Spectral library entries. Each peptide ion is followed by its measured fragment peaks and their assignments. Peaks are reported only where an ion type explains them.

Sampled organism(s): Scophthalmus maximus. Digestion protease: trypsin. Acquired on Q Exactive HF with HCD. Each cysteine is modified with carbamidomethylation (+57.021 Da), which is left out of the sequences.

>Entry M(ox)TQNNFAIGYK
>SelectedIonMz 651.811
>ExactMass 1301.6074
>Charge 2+
mass	rel. int.	Annotation
129.102	188	y1-H2O
130.086	133	y1-NH3
136.076	159	Imm-Y
147.113	387	y1
185.092	71	b2-CH4SO
221.096	309	a2
231.079	55	b2-H2O
249.091	303	b2
310.177	161	y2
313.153	43	b3-CH4SO
359.137	51	b3-H2O
367.198	1000	y3
376.165	37	NNF internal
377.149	112	b3
447.200	64	NNFA internal
480.282	384	y4
527.768	49	y9 2+
551.319	335	y5
569.288	70	y10-H2O 2+
569.787	88	y10-H2O 2+ iso1
605.234	50	b5
619.811	107	p-CH4SO 2+
642.808	182	p-H2O 2+
698.388	266	y6
806.321	68	b7-NH3
812.431	297	y7
909.449	93	y8-NH3
926.473	681	y8
1037.508	292	y9-NH3
1054.532	478	y9
1137.572	49	y10-H2O
1155.584	185	y10
Assignment confidence: 99%

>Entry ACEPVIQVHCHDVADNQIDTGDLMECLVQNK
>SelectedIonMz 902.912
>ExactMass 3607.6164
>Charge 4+
mass	rel. int.	Annotation
129.102	250	y1-H2O
133.043	158	Imm-C(cam)
147.113	195	y1
204.080	221	a2
232.075	837	b2
244.129	241	y2-NH3
261.155	599	y2
274.105	146	DTG internal
290.081	128	CE internal
361.118	459	b3
371.204	282	y3-H2O
372.189	406	y3-NH3
389.215	715	y3
488.281	589	y4
511.242	135	y8 2+
601.372	249	y5
761.399	555	y6
825.697	127	b22 3+
826.034	234	b22 3+ iso1
863.396	168	b23 3+
866.386	127	b15 2+
882.431	127	y15 2+
890.440	894	y7
897.433	182	b8
923.408	256	b16 2+
978.930	144	b17-NH3 2+
987.434	782	b17 2+
1021.478	741	y8
1035.467	138	b18-NH3 2+
1043.988	363	b18 2+
1101.488	337	b19 2+
1134.547	247	y9
1229.534	217	b22-NH3 2+
1238.041	1000	b22 2+
1249.585	188	y10
1294.599	324	b23 2+
1306.604	281	y11
1407.666	182	y12
1505.664	158	y13-NH3
1522.688	340	y13
Assignment confidence: 99%

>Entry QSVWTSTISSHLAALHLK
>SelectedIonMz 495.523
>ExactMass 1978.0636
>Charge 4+
mass	rel. int.	Annotation
110.071	452	Imm-H
129.102	136	y1-H2O
143.081	99	AA internal
147.113	198	y1
159.092	505	Imm-W
187.144	317	TI-CO internal
198.088	103	b2-H2O
215.139	110	TI internal
216.099	124	b2
260.197	171	y2
297.156	130	b3-H2O
312.131	124	SSH internal
315.167	128	b3
397.254	99	y3
425.214	122	ISSH internal
451.783	218	y8 2+
484.222	105	b4-NH3
538.814	1000	y10 2+
581.379	156	y5
584.283	208	b5-H2O
595.357	559	y11 2+
636.878	96	y12-H2O 2+
637.380	98	y12-H2O 2+ iso1
645.879	525	y12 2+
652.414	556	y6
689.396	372	y13 2+
765.500	292	y7
902.556	121	y8
1076.625	174	y10
Assignment confidence: 99%

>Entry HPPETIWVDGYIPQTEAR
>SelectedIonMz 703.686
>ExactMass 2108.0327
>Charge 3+
mass	rel. int.	Annotation
110.071	17	Imm-H
136.076	342	Imm-Y
159.092	132	Imm-W
175.119	56	y1
215.102	19	VD internal
226.119	26	PQ internal
235.118	19	b2
246.156	41	y2
258.161	16	WV-CO internal
272.125	21	VDG internal
286.154	12	WV internal
336.118	22	DGY internal
342.671	30	y6-NH3 2+
351.182	252	y6 2+
401.182	13	WVD internal
407.724	16	y7 2+
431.215	34	b7 2+
476.248	42	y4
480.751	32	b8 2+
538.284	22	PPETI internal
562.262	18	b5
566.776	43	b10 2+
604.303	49	y5
657.338	35	b6-H2O
675.345	175	b6
683.347	13	y6-H2O
684.336	25	y6-NH3
701.357	1000	y6
814.442	93	y7
843.410	15	b7-H2O
861.424	173	b7
960.487	64	b8
977.512	35	y8
1034.522	67	y9
1075.513	33	b9
1132.543	206	b10
1149.558	101	y10
1248.621	24	y11
1267.610	27	a11
1277.598	29	b11-H2O
1295.606	186	b11
1408.704	46	b12
Assignment confidence: 99%

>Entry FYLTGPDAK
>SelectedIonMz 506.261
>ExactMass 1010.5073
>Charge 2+
mass	rel. int.	Annotation
120.081	870	Imm-F
129.102	82	y1-H2O
130.087	21	y1-NH3
136.076	684	Imm-Y
147.113	75	y1
187.145	28	LT-CO internal
200.139	24	y2-H2O
213.087	29	PD internal
215.139	35	LT internal
218.150	159	y2
270.108	43	GPD internal
283.144	1000	a2
311.139	354	b2
341.146	29	GPDA internal
371.156	34	TGPD internal
430.232	92	y4
469.241	27	y5-H2O
487.251	312	y5
570.293	43	y6-H2O
588.298	584	y6
683.374	91	y7-H2O
701.383	949	y7
846.437	26	y8-H2O
864.447	197	y8
Assignment confidence: 99%